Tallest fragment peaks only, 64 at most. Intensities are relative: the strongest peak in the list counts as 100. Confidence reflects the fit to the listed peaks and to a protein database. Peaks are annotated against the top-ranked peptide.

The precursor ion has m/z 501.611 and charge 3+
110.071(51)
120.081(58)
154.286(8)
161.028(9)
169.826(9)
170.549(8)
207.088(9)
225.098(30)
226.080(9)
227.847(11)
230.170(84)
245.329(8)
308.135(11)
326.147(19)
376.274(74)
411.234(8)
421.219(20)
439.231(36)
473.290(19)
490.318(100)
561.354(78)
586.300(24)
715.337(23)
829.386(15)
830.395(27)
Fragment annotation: 376.274 y1; 490.318 y2; 561.354 y3; 225.098 b2; 326.147 b3; 439.231 b4; 586.300 b5; 715.337 b6; 829.386 b7; 473.290 y2-NH3; 207.088 b2-H2O; 308.135 b3-H2O; 421.219 b4-H2O; 411.234 a4; 110.071 imm. H; 120.081 imm. F; 230.170 cleaved tag
Suggested sequence: HSTIFENLANK[TMT6plex]
Match confidence: 0.99
Runners-up: none
Mods: a TMT 6/10/11-plex tag on K11; Formula: C64[13C]4H108N17[15N]O20; Backbone bonds with an ion: 9 of 10; From protein: Serotransferrin (TF, P02787); Location: 226-236; Species: Homo sapiens; Order not fixed by the main ion series: H1-S2

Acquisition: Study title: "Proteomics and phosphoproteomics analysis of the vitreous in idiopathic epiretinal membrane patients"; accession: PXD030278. The sample under study is from Homo sapiens. Recorded for this sample: material: vitreous humor. Digest: trypsin. MS/MS on Orbitrap Exploris 480, fragmentation by HCD.